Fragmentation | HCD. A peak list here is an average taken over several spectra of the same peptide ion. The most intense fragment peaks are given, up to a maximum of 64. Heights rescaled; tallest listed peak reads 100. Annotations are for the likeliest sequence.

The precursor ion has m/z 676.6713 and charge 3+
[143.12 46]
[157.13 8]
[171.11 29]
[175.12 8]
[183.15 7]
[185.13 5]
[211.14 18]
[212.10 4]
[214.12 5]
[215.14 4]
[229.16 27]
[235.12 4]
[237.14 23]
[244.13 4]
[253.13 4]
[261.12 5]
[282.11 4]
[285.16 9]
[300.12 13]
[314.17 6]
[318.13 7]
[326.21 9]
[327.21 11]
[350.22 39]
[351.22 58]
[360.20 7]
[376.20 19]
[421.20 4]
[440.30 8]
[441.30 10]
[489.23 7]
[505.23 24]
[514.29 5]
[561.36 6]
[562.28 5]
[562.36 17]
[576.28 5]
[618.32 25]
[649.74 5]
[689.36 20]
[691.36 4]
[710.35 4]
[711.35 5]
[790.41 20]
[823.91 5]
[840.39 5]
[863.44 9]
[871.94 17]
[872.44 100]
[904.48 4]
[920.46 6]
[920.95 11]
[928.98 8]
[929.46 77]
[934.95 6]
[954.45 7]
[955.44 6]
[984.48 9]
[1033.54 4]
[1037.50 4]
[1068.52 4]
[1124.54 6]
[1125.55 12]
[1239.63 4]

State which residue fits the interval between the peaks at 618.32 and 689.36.
The spacing comes out at 71.04. That corresponds to alanine (A), residue mass 71.04.

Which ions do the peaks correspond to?
  175.12 y1 +R
  376.20 y3 +SN
  505.23 y4 +E
  253.13 y4++
  618.32 y5 +I
  689.36 y6 +A
  790.41 y7 +T
  823.91 y14++
  872.44 y15++ +P
  929.46 y16++ +N
  171.11 b2 +AV
  285.16 b3 +N
  920.46 y16-H2O++
  920.95 y16-NH3++
  863.44 b8-H2O
  143.12 a2
  157.13 int. AI-CO
  185.13 int. AI
  212.10 int. NP
  214.12 int. VN
  215.14 int. LT
  314.17 int. AIE

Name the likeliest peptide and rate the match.
AVNPN[Deamidated]IRDDELTAIESNR [high, 95%]

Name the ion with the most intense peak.
The ion y15++ accounts for m/z 872.44: the last 15 residues (PNIRDDELTAIESNR), charge 2+.

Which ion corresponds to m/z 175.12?
m/z 175.12, ion y1, the last residue (R), charge 1+.

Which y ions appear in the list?
y1, y3, y4, y5, y6, y7, y14, y15 and y16.